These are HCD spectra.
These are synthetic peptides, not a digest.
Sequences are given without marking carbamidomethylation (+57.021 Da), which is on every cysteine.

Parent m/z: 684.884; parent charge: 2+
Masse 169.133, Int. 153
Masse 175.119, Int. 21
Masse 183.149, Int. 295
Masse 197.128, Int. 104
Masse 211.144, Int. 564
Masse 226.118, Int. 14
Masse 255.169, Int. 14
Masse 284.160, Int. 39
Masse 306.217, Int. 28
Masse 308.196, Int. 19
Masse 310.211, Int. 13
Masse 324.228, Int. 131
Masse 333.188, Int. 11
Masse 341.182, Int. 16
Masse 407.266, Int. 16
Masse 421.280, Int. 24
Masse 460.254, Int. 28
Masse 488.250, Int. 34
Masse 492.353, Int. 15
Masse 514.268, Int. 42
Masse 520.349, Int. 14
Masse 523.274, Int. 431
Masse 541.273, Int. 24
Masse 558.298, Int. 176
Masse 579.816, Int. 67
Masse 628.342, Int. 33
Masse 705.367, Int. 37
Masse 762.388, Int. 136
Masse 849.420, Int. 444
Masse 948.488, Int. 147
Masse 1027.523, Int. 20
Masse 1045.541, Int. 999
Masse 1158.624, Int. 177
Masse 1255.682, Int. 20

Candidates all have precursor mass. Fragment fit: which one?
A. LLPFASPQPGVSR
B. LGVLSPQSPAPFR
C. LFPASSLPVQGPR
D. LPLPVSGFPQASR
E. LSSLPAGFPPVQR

Candidate D. How many b and y ions match? 6 for A, 3 for B, 3 for C, 17 for D and 3 for E.

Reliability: high
Peaks accounted for: 169.133 (PV-CO internal), 175.119 (y1), 183.149 (a2), 197.128 (PV internal), 211.144 (b2), 226.118 (PQ internal), 284.160 (PVS internal), 306.217 (b3-H2O), 308.196 (PLP internal), 310.211 (LPV internal), 324.228 (b3), 333.188 (y3), 341.182 (PVSG internal), 407.266 (PLPV internal), 421.280 (b4), 488.250 (PVSGF internal), 492.353 (a5), 514.268 (y10-H2O^2), 520.349 (b5), 523.274 (y10^2), 541.273 (y5-NH3), 558.298 (y5), 579.816 (y11^2), 628.342 (y12^2), 705.367 (y6), 762.388 (y7), 849.420 (y8), 948.488 (y9), 1027.523 (y10-H2O), 1045.541 (y10), 1158.624 (y11), 1255.682 (y12)